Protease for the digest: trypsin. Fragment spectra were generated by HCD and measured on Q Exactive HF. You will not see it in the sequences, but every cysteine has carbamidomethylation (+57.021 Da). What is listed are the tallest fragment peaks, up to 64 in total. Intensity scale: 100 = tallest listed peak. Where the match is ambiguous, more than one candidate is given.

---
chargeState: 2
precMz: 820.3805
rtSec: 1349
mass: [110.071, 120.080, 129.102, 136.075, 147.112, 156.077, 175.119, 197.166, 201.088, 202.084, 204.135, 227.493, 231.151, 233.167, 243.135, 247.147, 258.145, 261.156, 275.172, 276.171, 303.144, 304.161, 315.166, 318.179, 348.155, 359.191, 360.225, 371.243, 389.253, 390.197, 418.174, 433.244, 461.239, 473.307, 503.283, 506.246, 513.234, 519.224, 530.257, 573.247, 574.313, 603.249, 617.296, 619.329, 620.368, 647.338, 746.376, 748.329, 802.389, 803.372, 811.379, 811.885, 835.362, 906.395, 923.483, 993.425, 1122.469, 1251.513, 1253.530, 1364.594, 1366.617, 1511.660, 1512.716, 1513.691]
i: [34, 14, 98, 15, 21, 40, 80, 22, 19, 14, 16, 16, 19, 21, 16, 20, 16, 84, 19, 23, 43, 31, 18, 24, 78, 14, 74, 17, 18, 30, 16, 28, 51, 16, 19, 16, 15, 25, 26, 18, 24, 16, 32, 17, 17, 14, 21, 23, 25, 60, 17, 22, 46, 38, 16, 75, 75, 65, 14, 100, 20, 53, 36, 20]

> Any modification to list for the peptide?
No, none.

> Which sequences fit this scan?
KFLEESASMSPEER, very high

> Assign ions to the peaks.
Imm-F (120.080); y1+ (175.119); b2+ (276.171); y2+ (304.161); b3-H2O+ (371.243); b3+ (389.253); y4-NH3+ (513.234); y4+ (530.257); y5+ (617.296); b5+ (647.338); y6+ (748.329); prec-H2O++ (811.379); prec-H2O++ isotope (811.885); y7+ (835.362); y8+ (906.395); y9+ (993.425); y10+ (1122.469); y11+ (1251.513); y12+ (1364.594); y13+ (1511.660)

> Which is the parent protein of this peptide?
Ubiquitin carboxyl-terminal hydrolase isozyme L3 (UCHL3, Q2TBG8), residues 121 to 134.